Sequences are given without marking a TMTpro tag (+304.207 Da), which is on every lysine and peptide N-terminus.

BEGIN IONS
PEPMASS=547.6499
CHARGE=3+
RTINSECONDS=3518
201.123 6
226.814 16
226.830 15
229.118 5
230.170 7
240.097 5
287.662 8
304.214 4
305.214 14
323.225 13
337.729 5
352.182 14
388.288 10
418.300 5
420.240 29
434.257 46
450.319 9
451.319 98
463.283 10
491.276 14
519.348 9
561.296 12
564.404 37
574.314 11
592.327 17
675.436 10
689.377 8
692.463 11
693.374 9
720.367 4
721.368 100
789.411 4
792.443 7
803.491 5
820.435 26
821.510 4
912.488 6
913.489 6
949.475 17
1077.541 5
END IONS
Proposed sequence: N(+0.98)ATEVEQLK
Probability: 99%
Could also be: -
Modifications: deamidation on N1
Elemental formula: C59[13C]14H123N13[15N]4O24
Cleavages seen: 8 of 8
Protein match: Lipoprotein (Bd3070, Q6MIS8)
Position in protein: 84-92
Organism: Bdellovibrio bacteriovorus
Measured neutral mass: 1639.928 Da
What each peak is: 201.123 int EV-CO | 229.118 int EV | 305.214 tag ion | 420.240 b(1) | 451.319 y(1) | 463.283 a(2) | 491.276 b(2) | 564.404 y(2) | 574.314 b(3)-H2O | 592.327 b(3) | 675.436 y(3)-NH3 | 692.463 y(3) | 693.374 a(4) | 721.368 b(4) | 792.443 a(5) | 803.491 y(4)-H2O | 820.435 b(5) | 821.510 y(4) | 949.475 b(6) | 1077.541 b(7)

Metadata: Enzymatic digestion was performed using trypsin. The data come from Orbitrap Fusion Lumos.